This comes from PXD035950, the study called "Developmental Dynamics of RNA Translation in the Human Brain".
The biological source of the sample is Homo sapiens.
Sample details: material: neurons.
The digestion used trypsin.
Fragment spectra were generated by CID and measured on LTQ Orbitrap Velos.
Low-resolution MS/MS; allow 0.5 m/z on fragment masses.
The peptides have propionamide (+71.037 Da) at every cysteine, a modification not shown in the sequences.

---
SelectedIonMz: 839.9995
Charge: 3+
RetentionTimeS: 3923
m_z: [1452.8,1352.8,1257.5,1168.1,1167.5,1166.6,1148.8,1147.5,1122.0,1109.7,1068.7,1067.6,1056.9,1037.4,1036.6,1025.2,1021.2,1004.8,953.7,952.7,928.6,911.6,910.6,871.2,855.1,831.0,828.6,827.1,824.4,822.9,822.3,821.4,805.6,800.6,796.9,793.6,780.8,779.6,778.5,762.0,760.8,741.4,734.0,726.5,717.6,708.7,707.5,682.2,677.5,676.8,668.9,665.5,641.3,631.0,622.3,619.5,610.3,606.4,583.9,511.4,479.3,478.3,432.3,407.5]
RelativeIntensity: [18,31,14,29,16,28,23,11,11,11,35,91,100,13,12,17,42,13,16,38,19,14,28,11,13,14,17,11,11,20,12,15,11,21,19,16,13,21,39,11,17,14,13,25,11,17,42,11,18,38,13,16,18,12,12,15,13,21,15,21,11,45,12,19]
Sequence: NADMSEDM[+15.9949]QQDAVDCATQAMEK
Confidence: 0.60
Runners-up: NADM[+15.9949]SEDMQQDAVDCATQAMEK, probability 0.40
Too few site-determining ions to place the modification firmly.
From protein: Dynein light chain 2, cytoplasmic (DYNLL2, Q96FJ2); Position in protein: 10-31; Neutral mass: 2516.977 Da
Assigned peaks for the first candidate: 407.5 is y(3) | 432.3 is b(4) | 478.3 is y(4) | 479.3 is y(4) isotope | 583.9 is y(10)^2 or b(10)^2 | 606.4 is y(5) | 619.5 is y(11)^2 | 641.3 is b(11)^2 | 676.8 is b(12)^2 or y(12)^2 | 707.5 is y(6) | 708.7 is y(6) isotope | 717.6 is b(13)-18^2 | 726.5 is b(13)^2 | 778.5 is y(7) | 779.6 is y(7) isotope | 871.2 is b(15)^2 | 910.6 is b(8) | 911.6 is b(8) isotope | 952.7 is y(8) | 953.7 is y(8) isotope | 1021.2 is b(18)^2 | 1056.9 is b(19)^2 | 1067.6 is y(9) | 1068.7 is y(9) isotope | 1109.7 is y(19)^2 | 1122.0 is b(20)^2 | 1166.6 is y(10) or b(10) | 1352.8 is y(12)